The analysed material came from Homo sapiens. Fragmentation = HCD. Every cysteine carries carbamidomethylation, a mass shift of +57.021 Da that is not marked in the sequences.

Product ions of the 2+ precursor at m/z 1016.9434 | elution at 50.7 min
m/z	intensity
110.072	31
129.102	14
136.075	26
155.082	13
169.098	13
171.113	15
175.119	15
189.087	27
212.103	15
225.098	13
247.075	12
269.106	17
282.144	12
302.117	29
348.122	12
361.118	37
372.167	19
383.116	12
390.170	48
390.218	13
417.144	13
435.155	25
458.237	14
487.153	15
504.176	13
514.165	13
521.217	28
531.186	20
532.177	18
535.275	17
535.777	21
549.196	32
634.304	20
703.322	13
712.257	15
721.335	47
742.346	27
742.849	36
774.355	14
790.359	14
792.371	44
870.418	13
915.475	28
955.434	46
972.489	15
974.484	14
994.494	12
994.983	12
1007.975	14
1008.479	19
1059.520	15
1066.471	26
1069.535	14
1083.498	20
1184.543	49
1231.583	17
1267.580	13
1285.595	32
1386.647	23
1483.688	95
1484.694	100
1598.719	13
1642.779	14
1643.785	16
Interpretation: STMDNPTTTQYASLMHSF as its M+1 isotope, probability 0.90
Bond coverage: 12 of 17; Protein match: Dynein light chain roadblock-type 1 (DYNLRB1, Q9NP97); Protein positions: 32-49
Peak annotations: 110.072 -> imm H; 136.075 -> imm Y; 189.087 -> b2; 212.103 -> int(NP); 225.098 -> int(HS); 247.075 -> int(MD); 269.106 -> int(MH); 302.117 -> b3-H2O; 348.122 -> int(TMD); 361.118 -> int(MDN); 372.167 -> y3-H2O; 417.144 -> b4-H2O; 435.155 -> b4; 521.217 -> y4; 531.186 -> b5-H2O; 532.177 -> b5-NH3; 549.196 -> b5; 634.304 -> y5; 703.322 -> y6-H2O; 721.335 -> y6; 742.346 -> y13^2; 742.849 -> y13^2+i; 774.355 -> y7-H2O; 790.359 -> y14-H2O^2; 792.371 -> y7; 955.434 -> y8; 1066.471 -> y9-NH3; 1083.498 -> y9; 1184.543 -> y10; 1267.580 -> y11-H2O; 1285.595 -> y11; 1386.647 -> y12; 1483.688 -> y13; 1484.694 -> y13+i